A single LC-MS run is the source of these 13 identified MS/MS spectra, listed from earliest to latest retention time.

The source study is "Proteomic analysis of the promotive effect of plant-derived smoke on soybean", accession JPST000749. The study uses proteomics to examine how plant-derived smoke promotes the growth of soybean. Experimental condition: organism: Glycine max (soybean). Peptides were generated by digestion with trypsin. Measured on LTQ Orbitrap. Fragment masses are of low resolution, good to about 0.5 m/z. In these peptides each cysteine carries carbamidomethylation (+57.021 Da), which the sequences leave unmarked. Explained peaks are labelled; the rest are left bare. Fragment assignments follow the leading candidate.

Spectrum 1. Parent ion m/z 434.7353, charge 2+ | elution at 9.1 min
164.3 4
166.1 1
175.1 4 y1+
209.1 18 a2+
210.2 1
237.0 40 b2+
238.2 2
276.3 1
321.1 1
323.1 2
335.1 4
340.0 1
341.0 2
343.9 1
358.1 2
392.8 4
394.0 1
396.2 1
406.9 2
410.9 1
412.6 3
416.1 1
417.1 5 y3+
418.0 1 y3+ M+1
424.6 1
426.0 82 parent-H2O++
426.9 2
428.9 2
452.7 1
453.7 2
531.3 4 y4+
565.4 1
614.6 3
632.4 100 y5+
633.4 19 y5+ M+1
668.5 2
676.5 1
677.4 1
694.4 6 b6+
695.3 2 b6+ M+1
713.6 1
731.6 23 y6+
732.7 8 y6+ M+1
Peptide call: HVTNLER (0.99)
Formula: C36H61N13O12 | Calculated mass: 867.4563 Da | Precursor error: -0.3 ppm | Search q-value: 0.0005

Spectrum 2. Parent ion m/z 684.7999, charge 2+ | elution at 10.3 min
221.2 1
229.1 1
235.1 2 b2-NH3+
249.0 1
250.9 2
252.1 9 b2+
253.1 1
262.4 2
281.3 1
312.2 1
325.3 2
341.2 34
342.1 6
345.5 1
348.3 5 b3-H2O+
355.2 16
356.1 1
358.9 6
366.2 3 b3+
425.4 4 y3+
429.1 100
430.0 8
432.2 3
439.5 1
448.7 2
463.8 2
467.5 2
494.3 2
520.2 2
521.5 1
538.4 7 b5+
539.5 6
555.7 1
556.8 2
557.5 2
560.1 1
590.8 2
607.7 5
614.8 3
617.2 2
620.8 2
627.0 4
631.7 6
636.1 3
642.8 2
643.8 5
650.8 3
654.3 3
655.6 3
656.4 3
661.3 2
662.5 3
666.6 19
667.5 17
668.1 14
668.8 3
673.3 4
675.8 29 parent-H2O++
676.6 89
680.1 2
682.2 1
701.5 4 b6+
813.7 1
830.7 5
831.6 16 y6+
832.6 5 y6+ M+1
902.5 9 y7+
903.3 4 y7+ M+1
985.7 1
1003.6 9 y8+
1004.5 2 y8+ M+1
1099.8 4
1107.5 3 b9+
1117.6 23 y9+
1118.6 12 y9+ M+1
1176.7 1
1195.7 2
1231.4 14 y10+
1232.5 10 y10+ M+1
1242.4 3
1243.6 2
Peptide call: HNNTAYENYSR (0.99)
Formula: C57H81N19O21 | Calculated mass: 1367.5854 Da | Precursor error: -0.1 ppm | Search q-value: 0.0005

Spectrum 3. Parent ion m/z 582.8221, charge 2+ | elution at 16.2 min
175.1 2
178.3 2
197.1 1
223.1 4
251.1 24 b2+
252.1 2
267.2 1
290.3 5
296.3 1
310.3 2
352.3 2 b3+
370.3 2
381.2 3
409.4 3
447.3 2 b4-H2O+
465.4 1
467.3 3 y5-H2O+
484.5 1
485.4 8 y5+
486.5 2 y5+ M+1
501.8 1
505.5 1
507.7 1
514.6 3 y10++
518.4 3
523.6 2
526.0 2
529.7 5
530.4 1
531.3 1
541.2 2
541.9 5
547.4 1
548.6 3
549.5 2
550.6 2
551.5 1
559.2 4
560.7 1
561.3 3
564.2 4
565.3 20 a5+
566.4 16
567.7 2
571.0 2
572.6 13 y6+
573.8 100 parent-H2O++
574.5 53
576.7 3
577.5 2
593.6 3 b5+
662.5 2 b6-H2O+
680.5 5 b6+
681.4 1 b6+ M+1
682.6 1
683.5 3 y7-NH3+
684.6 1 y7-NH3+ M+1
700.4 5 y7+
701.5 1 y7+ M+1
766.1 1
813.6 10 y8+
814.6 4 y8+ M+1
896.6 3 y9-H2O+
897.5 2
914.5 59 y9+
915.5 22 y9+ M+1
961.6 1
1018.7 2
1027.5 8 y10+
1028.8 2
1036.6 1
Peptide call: HLTIQSPPSGK (0.99)
Formula: C51H85N15O16 | Calculated mass: 1163.6299 Da | Precursor error: -0.2 ppm | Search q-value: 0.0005

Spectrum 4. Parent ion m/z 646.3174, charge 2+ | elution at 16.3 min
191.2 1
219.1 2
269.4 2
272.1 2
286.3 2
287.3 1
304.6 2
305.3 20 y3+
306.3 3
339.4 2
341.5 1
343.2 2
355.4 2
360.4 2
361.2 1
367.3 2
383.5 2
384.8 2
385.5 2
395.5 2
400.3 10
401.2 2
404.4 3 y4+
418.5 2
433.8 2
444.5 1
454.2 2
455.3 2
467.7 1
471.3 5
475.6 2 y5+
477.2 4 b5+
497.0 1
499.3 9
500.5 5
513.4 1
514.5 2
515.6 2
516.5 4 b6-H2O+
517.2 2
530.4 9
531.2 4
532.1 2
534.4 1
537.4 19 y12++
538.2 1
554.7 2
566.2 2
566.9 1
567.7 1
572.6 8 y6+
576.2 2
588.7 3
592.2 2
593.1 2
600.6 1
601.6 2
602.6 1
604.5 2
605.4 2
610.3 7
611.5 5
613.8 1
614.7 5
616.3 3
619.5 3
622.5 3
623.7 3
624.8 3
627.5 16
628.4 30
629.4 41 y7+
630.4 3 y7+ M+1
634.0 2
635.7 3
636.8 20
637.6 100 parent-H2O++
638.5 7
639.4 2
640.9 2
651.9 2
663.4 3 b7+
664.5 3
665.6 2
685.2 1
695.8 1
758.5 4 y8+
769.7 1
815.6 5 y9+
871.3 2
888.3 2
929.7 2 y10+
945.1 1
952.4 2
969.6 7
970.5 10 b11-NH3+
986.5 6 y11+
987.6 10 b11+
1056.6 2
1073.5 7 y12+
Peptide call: AFSGNGEGPAVGTK (0.99)
Formula: C55H86N16O20 | Calculated mass: 1290.6204 Da | Precursor error: -0.1 ppm | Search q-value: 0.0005

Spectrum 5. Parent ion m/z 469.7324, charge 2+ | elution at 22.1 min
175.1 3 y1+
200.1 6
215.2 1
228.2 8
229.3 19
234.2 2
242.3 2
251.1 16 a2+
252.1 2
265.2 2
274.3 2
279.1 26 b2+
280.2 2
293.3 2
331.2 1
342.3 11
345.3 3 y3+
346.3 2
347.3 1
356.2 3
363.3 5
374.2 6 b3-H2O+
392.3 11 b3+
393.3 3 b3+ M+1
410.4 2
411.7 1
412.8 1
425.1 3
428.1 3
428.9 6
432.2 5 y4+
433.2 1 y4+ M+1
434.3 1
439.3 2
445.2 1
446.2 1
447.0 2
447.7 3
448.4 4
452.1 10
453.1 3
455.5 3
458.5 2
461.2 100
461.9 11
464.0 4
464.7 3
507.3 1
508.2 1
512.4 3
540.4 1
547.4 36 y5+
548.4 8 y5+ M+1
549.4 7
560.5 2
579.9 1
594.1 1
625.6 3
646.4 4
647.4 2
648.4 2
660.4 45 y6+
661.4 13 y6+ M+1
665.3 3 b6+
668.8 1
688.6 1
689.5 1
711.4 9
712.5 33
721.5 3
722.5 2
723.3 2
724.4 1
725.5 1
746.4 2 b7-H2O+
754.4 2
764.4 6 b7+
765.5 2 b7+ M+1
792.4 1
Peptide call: DYIDSAVR (0.99)
Formula: C40H63N11O15 | Calculated mass: 937.4505 Da | Precursor error: -0.3 ppm | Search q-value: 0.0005

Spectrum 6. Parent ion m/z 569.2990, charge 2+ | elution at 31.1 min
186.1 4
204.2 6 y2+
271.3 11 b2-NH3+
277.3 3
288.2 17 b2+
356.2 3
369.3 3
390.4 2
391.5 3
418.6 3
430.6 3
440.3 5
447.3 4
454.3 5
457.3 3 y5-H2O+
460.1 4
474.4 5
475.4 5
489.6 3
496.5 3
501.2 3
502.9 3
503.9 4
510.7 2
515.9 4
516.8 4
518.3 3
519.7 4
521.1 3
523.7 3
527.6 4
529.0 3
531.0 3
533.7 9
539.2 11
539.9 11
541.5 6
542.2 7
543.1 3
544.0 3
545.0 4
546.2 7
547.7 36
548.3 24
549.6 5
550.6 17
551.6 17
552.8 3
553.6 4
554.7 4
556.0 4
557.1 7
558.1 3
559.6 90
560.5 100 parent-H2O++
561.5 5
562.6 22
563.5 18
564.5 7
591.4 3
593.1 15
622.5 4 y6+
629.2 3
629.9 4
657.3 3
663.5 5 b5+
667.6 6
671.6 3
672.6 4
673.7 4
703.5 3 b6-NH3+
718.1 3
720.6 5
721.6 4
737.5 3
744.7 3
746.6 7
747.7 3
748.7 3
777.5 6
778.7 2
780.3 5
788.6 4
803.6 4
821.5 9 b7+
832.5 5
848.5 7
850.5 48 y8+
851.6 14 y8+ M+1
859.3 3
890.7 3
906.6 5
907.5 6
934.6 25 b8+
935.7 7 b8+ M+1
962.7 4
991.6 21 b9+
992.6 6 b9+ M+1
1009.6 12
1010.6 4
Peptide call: MRPMFGTLGK (0.99)
Formula: C50H84N14O12S2 | Calculated mass: 1136.5835 Da | Precursor error: -0.0 ppm | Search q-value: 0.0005

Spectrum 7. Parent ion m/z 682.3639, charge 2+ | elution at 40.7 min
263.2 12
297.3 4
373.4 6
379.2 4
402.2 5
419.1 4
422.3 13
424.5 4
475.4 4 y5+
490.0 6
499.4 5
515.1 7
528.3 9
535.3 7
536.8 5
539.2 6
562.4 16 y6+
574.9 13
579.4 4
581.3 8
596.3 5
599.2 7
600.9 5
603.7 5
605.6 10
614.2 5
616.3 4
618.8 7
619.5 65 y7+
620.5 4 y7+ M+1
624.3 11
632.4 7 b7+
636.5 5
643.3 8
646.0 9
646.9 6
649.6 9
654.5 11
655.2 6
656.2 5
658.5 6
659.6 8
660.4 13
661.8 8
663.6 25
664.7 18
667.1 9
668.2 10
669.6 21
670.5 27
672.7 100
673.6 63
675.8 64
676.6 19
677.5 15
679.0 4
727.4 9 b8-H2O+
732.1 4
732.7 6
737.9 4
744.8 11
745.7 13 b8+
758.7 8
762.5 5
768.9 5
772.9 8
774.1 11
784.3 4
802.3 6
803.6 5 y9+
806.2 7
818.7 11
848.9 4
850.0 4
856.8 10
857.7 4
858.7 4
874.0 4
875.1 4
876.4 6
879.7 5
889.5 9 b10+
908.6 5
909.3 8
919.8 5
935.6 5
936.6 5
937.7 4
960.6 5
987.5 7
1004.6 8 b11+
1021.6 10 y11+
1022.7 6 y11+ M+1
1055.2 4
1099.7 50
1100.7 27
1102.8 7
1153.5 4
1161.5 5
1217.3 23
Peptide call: VGSVFAALGSDGGVK (0.99)
Formula: C60H98N16O20 | Calculated mass: 1362.7143 Da | Precursor error: -0.8 ppm | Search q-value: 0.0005

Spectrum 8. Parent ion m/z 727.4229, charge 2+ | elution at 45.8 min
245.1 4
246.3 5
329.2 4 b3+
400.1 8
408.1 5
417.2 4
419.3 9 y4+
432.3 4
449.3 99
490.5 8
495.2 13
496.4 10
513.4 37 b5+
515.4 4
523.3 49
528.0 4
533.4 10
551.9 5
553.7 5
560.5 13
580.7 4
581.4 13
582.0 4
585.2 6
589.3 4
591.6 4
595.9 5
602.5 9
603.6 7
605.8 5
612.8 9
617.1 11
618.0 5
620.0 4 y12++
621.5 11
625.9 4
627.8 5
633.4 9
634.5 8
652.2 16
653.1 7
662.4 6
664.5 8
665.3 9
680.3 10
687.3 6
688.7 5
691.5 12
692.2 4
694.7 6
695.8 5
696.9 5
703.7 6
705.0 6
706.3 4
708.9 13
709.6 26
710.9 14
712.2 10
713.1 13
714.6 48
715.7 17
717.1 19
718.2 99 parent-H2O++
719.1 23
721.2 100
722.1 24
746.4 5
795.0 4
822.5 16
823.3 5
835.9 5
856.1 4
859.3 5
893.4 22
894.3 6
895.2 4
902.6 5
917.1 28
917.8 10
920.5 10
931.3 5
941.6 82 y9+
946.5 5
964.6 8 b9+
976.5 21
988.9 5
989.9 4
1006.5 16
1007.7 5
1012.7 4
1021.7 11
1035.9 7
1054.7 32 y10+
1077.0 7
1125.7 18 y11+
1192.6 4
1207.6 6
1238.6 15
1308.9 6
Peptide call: SQLALPIQLASANK (0.99)
Formula: C64H112N18O20 | Calculated mass: 1452.8300 Da | Precursor error: +0.8 ppm | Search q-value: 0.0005

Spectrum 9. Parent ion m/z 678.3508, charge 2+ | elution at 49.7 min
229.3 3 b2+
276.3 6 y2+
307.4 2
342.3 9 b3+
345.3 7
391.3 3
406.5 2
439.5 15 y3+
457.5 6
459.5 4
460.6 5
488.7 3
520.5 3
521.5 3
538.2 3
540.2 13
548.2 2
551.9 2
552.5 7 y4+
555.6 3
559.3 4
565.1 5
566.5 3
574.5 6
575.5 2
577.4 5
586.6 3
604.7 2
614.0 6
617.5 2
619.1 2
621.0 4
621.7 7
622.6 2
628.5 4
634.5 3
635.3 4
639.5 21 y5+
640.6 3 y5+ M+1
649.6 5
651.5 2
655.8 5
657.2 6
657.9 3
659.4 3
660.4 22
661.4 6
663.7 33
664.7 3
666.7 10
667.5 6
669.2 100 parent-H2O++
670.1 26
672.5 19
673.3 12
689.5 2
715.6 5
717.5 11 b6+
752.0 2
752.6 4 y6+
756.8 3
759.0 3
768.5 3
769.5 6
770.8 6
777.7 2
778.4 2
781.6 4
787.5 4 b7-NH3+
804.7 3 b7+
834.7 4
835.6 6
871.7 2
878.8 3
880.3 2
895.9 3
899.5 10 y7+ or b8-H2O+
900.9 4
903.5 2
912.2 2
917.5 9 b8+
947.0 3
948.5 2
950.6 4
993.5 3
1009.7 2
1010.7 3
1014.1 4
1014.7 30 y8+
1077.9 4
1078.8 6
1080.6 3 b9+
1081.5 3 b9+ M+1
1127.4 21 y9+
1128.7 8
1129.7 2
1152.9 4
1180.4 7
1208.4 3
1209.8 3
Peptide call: NNIDFLSLYTR (0.99)
Formula: C61H94N16O19 | Calculated mass: 1354.6881 Da | Precursor error: -0.8 ppm | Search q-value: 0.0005

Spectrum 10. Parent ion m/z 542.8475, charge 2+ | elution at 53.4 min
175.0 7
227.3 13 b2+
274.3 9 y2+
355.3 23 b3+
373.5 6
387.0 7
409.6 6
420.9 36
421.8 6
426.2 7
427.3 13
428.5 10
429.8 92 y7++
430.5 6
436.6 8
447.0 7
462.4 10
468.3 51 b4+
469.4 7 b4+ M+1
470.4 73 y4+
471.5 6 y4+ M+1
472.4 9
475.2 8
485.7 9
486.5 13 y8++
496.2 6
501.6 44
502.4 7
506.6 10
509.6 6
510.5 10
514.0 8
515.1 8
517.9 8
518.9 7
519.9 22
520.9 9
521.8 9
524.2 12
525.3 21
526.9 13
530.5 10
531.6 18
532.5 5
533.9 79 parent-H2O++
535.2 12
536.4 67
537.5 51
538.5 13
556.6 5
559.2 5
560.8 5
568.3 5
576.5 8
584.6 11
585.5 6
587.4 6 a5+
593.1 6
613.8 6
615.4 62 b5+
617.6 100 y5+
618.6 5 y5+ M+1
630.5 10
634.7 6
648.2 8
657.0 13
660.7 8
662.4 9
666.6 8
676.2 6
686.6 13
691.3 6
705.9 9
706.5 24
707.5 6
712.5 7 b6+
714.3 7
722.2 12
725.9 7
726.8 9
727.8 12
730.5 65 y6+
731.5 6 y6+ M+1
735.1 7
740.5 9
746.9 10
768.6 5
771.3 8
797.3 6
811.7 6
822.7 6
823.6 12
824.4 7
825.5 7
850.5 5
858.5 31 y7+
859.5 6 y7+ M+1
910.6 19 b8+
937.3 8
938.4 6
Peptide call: LLQLFPVVR (0.99)
Formula: C53H89N13O11 | Calculated mass: 1083.6805 Da | Precursor error: -0.0 ppm | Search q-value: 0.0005

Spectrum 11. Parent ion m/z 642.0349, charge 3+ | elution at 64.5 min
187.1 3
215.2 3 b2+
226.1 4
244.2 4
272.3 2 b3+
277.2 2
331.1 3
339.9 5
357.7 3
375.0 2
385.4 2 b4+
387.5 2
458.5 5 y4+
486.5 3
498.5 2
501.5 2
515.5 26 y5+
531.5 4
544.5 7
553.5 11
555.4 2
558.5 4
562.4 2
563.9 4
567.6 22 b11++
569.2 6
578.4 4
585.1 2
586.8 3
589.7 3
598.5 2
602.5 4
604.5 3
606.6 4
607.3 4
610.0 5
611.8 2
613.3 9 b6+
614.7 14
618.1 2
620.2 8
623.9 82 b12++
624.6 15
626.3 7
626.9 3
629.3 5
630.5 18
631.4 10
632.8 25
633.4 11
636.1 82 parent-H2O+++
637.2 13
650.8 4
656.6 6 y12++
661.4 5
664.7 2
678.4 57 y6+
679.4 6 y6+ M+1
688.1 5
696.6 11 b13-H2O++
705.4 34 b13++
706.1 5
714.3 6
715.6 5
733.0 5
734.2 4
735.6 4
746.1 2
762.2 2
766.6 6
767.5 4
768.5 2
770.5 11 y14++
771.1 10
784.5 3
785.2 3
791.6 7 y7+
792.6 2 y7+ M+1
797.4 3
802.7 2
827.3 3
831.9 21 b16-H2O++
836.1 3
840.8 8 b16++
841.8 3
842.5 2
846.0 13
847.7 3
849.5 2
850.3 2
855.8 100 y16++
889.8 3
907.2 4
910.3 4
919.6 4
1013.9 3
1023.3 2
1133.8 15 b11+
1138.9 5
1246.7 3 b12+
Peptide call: TLGLLDVGHNLIYGTLPK (0.99)
Formula: C89H146N22O25 | Calculated mass: 1923.0829 Da | Precursor error: -0.0 ppm | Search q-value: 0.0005

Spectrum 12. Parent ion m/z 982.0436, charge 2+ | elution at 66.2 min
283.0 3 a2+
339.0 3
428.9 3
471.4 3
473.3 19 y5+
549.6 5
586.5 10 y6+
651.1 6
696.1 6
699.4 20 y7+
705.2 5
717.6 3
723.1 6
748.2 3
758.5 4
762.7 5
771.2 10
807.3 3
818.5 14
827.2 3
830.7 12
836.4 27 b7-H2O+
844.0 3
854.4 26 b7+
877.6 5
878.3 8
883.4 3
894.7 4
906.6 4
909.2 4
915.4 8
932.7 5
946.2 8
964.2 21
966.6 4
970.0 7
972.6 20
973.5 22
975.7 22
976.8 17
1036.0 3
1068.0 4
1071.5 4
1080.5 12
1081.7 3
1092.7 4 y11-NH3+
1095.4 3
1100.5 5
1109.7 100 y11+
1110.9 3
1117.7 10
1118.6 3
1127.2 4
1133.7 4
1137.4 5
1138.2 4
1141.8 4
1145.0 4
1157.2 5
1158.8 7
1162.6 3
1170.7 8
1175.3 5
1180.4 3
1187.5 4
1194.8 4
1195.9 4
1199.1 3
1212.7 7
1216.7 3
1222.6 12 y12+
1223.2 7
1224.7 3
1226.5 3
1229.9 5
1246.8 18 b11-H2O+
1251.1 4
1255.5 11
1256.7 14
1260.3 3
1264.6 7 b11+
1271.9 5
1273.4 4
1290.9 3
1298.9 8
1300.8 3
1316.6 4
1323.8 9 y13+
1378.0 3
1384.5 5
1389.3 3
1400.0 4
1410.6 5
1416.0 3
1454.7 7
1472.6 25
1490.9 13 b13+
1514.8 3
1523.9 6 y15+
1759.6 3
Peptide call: YFELSTLPTLVIIGPDGK (0.99)
Formula: C93H147N19O27 | Calculated mass: 1962.0714 Da | Precursor error: +0.6 ppm | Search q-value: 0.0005

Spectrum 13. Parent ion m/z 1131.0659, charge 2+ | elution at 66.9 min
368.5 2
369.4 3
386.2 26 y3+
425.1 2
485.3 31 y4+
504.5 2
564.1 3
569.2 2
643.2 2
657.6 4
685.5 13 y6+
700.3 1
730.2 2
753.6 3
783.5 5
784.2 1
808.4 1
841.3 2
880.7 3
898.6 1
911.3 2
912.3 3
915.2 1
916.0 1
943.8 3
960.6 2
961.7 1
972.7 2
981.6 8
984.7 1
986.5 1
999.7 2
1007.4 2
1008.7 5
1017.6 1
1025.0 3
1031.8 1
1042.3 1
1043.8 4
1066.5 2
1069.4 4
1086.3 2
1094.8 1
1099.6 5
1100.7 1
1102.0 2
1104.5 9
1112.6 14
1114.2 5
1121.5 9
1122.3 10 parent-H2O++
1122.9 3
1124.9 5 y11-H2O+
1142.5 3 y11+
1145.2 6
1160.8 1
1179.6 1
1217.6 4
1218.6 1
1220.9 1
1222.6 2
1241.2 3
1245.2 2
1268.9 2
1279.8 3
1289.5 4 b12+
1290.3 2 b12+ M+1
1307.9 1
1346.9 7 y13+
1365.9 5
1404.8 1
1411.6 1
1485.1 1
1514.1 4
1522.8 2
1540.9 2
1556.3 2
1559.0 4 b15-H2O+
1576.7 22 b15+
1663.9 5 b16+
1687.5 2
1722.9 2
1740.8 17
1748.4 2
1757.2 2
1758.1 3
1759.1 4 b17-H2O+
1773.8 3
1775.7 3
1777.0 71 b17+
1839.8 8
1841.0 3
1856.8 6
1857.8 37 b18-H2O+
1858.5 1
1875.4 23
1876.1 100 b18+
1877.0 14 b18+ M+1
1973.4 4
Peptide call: TFFDAGEFGFGLSTVSLVPNR (0.99)
Formula: C105H153N25O31 | Calculated mass: 2260.1164 Da | Precursor error: +0.4 ppm | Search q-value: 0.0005